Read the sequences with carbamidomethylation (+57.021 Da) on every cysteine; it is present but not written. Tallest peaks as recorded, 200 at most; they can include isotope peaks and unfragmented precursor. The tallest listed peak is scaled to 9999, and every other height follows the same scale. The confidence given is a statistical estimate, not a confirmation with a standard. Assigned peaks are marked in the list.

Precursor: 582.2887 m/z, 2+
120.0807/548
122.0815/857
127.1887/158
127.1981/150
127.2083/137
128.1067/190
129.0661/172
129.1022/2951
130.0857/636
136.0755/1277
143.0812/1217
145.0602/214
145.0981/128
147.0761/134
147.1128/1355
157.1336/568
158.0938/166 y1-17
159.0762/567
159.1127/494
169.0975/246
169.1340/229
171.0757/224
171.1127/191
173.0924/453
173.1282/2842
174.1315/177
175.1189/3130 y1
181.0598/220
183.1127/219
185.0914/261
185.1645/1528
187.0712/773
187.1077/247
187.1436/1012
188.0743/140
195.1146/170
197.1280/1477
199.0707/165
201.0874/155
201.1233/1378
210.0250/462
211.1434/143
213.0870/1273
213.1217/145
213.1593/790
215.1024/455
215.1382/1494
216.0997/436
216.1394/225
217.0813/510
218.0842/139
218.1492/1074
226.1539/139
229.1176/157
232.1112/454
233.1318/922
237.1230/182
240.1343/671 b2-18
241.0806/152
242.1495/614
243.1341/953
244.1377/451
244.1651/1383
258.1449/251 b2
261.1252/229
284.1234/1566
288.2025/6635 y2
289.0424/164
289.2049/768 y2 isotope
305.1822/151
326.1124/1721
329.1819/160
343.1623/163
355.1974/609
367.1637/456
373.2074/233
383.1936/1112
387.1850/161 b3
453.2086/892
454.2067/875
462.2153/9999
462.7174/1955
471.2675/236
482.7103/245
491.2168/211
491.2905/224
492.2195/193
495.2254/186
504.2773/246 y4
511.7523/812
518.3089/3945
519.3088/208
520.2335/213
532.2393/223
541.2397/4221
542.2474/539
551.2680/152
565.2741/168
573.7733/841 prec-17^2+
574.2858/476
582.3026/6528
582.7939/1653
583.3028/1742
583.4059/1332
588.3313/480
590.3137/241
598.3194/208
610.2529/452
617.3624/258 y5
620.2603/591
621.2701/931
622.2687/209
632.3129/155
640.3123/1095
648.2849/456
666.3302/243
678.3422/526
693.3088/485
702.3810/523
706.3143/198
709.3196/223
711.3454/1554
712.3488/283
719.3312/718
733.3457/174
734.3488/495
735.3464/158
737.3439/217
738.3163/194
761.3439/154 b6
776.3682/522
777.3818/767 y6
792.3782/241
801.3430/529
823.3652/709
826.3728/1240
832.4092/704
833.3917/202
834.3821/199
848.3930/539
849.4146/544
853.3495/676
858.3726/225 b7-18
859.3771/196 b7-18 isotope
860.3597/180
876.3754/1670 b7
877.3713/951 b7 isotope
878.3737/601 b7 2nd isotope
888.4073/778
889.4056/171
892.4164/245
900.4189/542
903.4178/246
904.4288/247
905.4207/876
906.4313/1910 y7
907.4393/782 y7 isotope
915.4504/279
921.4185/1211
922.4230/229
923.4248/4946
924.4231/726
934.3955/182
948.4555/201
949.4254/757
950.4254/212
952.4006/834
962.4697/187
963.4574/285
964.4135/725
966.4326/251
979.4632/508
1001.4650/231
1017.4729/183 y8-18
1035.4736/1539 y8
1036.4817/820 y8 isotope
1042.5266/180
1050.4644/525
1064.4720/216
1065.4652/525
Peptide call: KEECITDIR [99%]
Modifications: only the fixed ones
Formula: C47H82N14O18S
Precursor mass error: -2.0 ppm
Intensity explained: 17%
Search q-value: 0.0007
Protein: Coronin (CORO7, A0A2B4SZI4)
Location: 19-27
Measured neutral mass: 1162.563 Da
Residues whose order the peaks leave open: none

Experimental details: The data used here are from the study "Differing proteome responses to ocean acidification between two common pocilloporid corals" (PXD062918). Biological source: Stylophora pistillata. Experimental condition: material: whole body tissue; treatment: seawater pCO2 ~480 ppm (control); time: 62 days; medium: seawater at 28 C; method: Q Exactive HF, label-free. Proteins were cut into peptides with trypsin. The spectra were recorded with HCD fragmentation.